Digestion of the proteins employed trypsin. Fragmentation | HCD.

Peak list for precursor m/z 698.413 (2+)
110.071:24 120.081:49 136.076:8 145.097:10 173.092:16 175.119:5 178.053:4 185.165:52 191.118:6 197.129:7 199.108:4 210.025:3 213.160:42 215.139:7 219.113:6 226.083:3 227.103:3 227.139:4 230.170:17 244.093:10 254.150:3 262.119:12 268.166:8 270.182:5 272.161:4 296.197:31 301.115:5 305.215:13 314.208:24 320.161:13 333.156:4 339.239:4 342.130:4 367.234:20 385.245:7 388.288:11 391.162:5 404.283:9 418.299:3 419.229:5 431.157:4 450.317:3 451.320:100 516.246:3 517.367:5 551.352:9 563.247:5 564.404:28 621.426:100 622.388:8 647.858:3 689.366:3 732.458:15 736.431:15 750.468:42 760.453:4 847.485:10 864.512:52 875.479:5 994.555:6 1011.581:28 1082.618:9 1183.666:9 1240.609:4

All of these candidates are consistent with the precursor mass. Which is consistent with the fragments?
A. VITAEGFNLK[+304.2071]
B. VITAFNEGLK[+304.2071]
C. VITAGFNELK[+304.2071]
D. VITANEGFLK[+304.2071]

Final answer: B, VITAFNEGLK[+304.2071].

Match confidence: firm
What each peak is:
120.08 → immonium F
145.10 → internal TA-28
173.09 → internal TA
185.17 → a2
191.12 → internal AF-28
197.13 → internal IT-18
213.16 → b2
215.14 → internal IT
219.11 → internal AF
226.08 → internal NE-18
244.09 → internal NE
262.12 → internal FN
296.20 → b3-18
301.12 → internal NEG
305.22 → cleaved tag
314.21 → b3
320.16 → internal TAF
333.16 → internal AFN
367.23 → b4-18
385.25 → b4
391.16 → internal FNE
451.32 → y1
564.40 → y2
621.43 → y3
732.46 → y4-18
750.47 → y4
847.49 → y5-17
864.51 → y5
994.56 → y6-17
1011.58 → y6
1082.62 → y7
1183.67 → y8